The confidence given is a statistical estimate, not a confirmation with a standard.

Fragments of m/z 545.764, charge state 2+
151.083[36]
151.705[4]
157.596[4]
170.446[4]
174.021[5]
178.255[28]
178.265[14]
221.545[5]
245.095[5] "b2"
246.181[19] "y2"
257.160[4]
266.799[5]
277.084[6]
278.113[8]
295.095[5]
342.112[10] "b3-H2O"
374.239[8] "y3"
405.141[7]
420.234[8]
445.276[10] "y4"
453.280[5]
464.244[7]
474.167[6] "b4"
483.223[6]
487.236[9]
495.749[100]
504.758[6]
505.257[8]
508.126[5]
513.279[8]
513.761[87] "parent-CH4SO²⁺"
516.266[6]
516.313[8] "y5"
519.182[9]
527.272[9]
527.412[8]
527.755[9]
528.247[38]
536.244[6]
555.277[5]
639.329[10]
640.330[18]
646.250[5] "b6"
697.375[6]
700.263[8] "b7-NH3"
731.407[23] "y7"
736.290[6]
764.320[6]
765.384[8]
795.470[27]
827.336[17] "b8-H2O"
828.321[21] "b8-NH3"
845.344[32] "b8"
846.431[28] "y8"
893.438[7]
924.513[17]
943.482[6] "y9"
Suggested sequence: M(+15.99)PDNTAAQKV, confident, 99%
PTMs: oxidation on M1; Chemical formula: C44H75N13O17S; Share of listed intensity explained: 37%; Cleavages seen: 8 of 9; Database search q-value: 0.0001; Measured neutral mass: 1089.513 Da; Stretches of unproven order: K9-V10

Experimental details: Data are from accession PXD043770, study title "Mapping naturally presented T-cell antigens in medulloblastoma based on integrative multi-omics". Source species: Homo sapiens. Sample details: material: brain tumor tissue; clinical group: medulloblastoma; extract: HLA class I immunoprecipitation (W6/32). Digestion: none; peptides measured without protease treatment. Precursors were fragmented using CID; instrument: Orbitrap Fusion Lumos.